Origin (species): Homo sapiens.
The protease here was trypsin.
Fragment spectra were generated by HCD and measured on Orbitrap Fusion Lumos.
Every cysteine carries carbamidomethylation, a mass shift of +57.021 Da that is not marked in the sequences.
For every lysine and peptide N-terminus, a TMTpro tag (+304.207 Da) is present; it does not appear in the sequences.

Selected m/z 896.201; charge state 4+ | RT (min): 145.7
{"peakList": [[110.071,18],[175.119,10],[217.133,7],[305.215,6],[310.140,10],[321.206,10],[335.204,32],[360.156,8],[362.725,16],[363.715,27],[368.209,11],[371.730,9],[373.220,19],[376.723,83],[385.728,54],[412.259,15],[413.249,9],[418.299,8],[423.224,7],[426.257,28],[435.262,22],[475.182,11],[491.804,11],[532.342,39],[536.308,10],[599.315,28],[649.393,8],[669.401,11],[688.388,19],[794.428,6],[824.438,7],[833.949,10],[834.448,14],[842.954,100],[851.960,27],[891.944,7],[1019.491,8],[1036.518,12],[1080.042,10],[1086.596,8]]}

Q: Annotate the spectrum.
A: immonium H (110.071) | y1 (175.119) | tag ion (305.215) | int. DPP (310.140) | b3(2+) (335.204) | int. DPF (360.156) | y3 (373.220) | b4-H2O(2+) (376.723) | b4(2+) (385.728) | b1 (418.299) | int. PPDL (423.224) | b5-H2O(2+) (426.257) | b5(2+) (435.262) | int. DDPF (475.182) | b6(2+) (491.804) | b2 (532.342) | int. PPDLL (536.308) | y5 (599.315) | int. PPDLLI (649.393) | b3 (669.401) | y12-H3PO4(2+) (688.388) | y14-H3PO4(2+) (794.428) | y7-H3PO4 (824.438) | b12-H2O(2+) (833.949) | b12-H2O(2+) iso1 (834.448) | b12(2+) (842.954) | y15(2+) (891.944) | y9-H3PO4 (1036.518) | y19-H3PO4(2+) (1080.042)

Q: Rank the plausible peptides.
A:
  INHTVILDDPFDDPPDLLIPDRS(ph)PEPTR, probability 0.99

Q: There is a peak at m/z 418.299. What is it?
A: mz=418.299; ion=b1; description=the first residue (I), charge 1+